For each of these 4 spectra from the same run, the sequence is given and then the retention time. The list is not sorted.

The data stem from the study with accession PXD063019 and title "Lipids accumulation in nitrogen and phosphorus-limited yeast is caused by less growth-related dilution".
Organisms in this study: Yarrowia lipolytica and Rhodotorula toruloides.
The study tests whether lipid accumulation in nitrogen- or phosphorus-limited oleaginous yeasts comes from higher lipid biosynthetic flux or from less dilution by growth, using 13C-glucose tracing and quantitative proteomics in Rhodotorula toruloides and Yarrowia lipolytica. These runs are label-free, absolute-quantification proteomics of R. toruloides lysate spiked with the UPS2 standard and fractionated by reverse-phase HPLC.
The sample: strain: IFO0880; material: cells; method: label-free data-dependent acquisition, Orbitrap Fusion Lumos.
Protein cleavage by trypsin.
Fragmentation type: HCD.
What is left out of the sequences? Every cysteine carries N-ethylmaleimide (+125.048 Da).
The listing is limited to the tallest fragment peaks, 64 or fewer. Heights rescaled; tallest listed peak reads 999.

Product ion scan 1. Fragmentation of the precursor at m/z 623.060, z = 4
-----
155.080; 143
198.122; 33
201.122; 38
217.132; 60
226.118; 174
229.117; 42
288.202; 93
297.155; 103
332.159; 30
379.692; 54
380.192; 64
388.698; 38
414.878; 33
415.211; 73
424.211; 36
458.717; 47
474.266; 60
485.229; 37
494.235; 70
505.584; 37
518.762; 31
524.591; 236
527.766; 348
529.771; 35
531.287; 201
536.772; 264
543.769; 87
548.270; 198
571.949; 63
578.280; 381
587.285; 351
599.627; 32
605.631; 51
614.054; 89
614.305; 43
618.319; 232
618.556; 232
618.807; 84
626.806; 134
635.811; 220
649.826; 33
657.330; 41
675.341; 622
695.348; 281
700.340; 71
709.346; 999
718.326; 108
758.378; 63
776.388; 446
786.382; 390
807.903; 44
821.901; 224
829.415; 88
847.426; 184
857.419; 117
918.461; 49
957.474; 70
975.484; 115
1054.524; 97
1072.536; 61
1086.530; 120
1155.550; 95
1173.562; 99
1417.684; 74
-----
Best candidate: VETHNHPTAVSPFPGAATGSGGEIR - high, 99%
Marked peaks: int(PG) = 155.080, a2 = 201.122, int(PGA) = 226.118, b2 = 229.117, y2 = 288.202, int(PGAA) = 297.155, int(SPF) = 332.159, y8-H2O^2 = 379.692, y8^2 = 388.698, y9-H2O^2 = 415.211, b8^2 = 458.717, y4 = 474.266, b9-H2O^2 = 485.229, b9^2 = 494.235, b14^3 = 505.584, b15^3 = 524.591, y12-H2O^2 = 527.766, y5 = 531.287, y12^2 = 536.772, b10^2 = 543.769, b16^3 = 548.270, b17^3 = 571.949, b11-H2O^2 = 578.280, b11^2 = 587.285, b18^3 = 605.631, y6 = 618.319, prec-H2O^4 = 618.556, prec-NH3^4 = 618.807, b12-H2O^2 = 626.806, b12^2 = 635.811, y14-H2O^2 = 649.826, y7-H2O = 657.330, y7 = 675.341, b13-H2O^2 = 700.340, b13^2 = 709.346, b6 = 718.326, y8-H2O = 758.378, y8 = 776.388, b15^2 = 786.382, b16^2 = 821.901, y9-H2O = 829.415, y9 = 847.426, b17^2 = 857.419, y10 = 918.461, y11-H2O = 957.474, y11 = 975.484, y12-H2O = 1054.524, y12 = 1072.536, b10 = 1086.530, b11-H2O = 1155.550, b11 = 1173.562, b13 = 1417.684
Recorded at 42.8 min

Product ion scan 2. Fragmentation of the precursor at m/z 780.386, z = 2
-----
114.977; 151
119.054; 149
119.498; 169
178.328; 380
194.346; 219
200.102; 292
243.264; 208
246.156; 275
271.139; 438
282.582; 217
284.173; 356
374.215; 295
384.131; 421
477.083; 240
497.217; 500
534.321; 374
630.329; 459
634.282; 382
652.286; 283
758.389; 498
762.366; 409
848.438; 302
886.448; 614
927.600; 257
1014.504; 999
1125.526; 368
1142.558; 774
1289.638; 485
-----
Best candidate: AGAAFQQQQQQQAR - high, 99%
Marked peaks: b3 = 200.102, y2 = 246.156, b4 = 271.139, y3 = 374.215, y5 = 630.329, y6 = 758.389, y7 = 886.448, y8 = 1014.504, y9-NH3 = 1125.526, y9 = 1142.558, y10 = 1289.638
Recorded at 18.3 min

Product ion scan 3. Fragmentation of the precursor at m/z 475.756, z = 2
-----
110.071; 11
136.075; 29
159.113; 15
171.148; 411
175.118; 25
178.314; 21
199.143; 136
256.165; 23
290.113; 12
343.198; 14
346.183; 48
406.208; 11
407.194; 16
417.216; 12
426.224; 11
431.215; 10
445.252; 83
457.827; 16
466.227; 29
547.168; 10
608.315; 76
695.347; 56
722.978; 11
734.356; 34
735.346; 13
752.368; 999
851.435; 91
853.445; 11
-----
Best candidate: VVGSYVGNR - high, 99%
Marked peaks: immonium Y = 136.075, a2 = 171.148, y1 = 175.118, b2 = 199.143, b3 = 256.165, b4 = 343.198, y3 = 346.183, int(VGSY) = 407.194, y8-H2O^2 = 417.216, y8^2 = 426.224, y4 = 445.252, y5 = 608.315, y6 = 695.347, y7-H2O = 734.356, y7-NH3 = 735.346, y7 = 752.368, y8 = 851.435
Recorded at 22.9 min

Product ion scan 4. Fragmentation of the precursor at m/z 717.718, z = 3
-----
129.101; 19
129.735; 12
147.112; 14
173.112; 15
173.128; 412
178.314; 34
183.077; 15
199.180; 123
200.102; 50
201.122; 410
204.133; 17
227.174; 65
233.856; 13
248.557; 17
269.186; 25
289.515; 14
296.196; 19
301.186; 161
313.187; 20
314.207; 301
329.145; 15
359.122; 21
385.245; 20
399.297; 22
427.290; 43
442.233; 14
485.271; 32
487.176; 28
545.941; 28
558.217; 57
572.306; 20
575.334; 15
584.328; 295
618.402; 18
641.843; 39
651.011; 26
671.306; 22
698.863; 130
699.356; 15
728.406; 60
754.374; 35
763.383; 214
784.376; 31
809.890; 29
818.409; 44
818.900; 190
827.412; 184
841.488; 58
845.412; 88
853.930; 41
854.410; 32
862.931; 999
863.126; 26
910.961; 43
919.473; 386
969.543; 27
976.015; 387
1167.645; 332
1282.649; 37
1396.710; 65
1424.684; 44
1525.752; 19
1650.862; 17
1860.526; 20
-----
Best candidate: TVLIAQENDPTQLRSPSPGK - high, 99%
Marked peaks: y1-H2O = 129.101, y1 = 147.112, a2 = 173.128, int(LI-CO) = 199.180, int(AQ) = 200.102, b2 = 201.122, y2 = 204.133, int(LI) = 227.174, b3-H2O = 296.196, y3 = 301.186, int(IAQ) = 313.187, b3 = 314.207, int(AQE) = 329.145, int(END) = 359.122, a4 = 399.297, b4 = 427.290, y5 = 485.271, int(QEND) = 487.176, y6 = 572.306, y11^2 = 584.328, y12^2 = 641.843, y18^3 = 651.011, y13^2 = 698.863, y7 = 728.406, y14-H2O^2 = 754.374, y14^2 = 763.383, y15-H2O^2 = 818.409, y15-NH3^2 = 818.900, y15^2 = 827.412, y8 = 841.488, y16-H2O^2 = 853.930, y16-NH3^2 = 854.410, y16^2 = 862.931, y17-NH3^2 = 910.961, y17^2 = 919.473, y9 = 969.543, y18^2 = 976.015, y11 = 1167.645, y13 = 1396.710, y14 = 1525.752
Recorded at 47.8 min